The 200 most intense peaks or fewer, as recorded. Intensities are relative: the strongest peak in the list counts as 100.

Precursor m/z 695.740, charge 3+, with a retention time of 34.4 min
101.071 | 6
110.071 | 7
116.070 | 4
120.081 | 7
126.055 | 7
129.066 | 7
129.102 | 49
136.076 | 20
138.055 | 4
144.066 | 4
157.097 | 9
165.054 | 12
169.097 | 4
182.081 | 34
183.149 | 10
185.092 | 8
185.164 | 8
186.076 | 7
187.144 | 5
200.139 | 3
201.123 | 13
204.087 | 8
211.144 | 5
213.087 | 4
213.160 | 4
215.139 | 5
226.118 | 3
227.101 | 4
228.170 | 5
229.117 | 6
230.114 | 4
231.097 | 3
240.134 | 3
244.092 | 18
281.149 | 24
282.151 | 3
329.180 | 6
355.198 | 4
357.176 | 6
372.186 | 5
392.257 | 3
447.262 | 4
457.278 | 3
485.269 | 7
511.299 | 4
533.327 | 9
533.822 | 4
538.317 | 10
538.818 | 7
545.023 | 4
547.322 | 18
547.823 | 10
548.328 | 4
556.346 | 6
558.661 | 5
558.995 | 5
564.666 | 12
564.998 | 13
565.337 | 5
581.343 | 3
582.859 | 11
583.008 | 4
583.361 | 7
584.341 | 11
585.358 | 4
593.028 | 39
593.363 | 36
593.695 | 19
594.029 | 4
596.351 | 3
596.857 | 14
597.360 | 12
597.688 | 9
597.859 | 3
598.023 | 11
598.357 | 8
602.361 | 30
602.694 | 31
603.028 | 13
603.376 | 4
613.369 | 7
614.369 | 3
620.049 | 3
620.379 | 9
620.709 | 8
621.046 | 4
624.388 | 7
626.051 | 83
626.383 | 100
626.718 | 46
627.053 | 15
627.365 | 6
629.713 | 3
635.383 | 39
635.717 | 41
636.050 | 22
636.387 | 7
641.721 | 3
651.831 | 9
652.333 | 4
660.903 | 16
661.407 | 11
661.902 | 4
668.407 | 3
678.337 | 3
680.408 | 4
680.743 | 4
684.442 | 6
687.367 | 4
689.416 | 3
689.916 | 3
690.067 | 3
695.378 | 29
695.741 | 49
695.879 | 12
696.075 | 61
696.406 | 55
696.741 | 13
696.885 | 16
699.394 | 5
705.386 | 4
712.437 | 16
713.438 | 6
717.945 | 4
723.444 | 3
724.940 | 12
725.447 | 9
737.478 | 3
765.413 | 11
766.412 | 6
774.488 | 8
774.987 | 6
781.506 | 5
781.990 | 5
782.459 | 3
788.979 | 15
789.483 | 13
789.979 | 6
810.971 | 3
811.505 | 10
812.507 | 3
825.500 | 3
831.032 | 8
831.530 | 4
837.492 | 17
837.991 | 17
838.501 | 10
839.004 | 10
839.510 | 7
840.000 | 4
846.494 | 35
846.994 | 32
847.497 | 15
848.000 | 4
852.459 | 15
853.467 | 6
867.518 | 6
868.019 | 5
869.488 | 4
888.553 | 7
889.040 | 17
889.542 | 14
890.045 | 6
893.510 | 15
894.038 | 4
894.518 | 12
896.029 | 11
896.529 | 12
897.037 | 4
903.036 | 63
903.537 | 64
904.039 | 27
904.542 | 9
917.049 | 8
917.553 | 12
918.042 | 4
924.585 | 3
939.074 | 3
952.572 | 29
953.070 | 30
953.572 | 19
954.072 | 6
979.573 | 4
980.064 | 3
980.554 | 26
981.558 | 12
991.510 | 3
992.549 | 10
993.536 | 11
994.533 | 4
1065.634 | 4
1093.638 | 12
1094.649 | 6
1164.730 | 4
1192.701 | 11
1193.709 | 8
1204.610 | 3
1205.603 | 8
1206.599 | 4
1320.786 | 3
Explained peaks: 182.081 is y1; 281.149 is y2; 765.413 is y7; 893.510 is y8; 447.262 is y8^2; 129.066 is b2; 244.092 is b3; 357.176 is b4; 852.459 is b8; 980.554 is b9; 1093.638 is b10; 547.322 is b10^2; 1192.701 is b11; 596.857 is b11^2; 660.903 is b12^2; 689.416 is b13^2; 724.940 is b14^2; 788.979 is b15^2; 846.494 is b16^2; 903.036 is b17^2; 952.572 is b18^2; 538.317 is b10-H2O^2; 680.408 is b13-H2O^2; 837.492 is b16-H2O^2; 894.038 is b17-H2O^2; 101.071 is a2; 329.180 is a4; 690.067 is parent-NH3^3; 695.741 is parent^3; 355.198 is internal PEK; 372.186 is internal GAKD; 511.299 is internal RPEK; 136.076 is Imm-Y; 282.151 is y2 iso1; 538.818 is b10-H2O^2 iso1; 547.823 is b10^2 iso1; 548.328 is b10^2 iso2; 597.360 is b11^2 iso1; 597.859 is b11^2 iso2; 661.407 is b12^2 iso1; 689.916 is b13^2 iso1; 696.075 is parent^3 iso1; 696.406 is parent^3 iso2; 696.741 is parent^3 iso3; 725.447 is b14^2 iso1; 766.412 is y7 iso1; 789.483 is b15^2 iso1; 789.979 is b15^2 iso2; 837.991 is b16-H2O^2 iso1; 846.994 is b16^2 iso1; 847.497 is b16^2 iso2; 848.000 is b16^2 iso3; 853.467 is b8 iso1; 894.518 is y8 iso1; 903.537 is b17^2 iso1; 904.039 is b17^2 iso2; 904.542 is b17^2 iso3; 953.070 is b18^2 iso1; 953.572 is b18^2 iso2; 954.072 is b18^2 iso3; 981.558 is b9 iso1; 1094.649 is b10 iso1; 1193.709 is b11 iso1
Call: AGDLLRPEKIVKGAKDIVY
Certainty: 0.99
Mods: none
Formula: C95H161N25O27
Intensity explained: 43%
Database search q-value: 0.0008
Source protein: Uncharacterized protein LOC108252177 (LOC108252177, A0A3Q0IUW8)
Position in protein: 87-105
Taxon: Diaphorina citri
Neutral mass: 2084.198 Da

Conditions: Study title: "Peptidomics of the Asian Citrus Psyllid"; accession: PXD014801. Source organism: Diaphorina citri. Proteolytic digestion was not part of the sample preparation. Instrument: Orbitrap Fusion Lumos.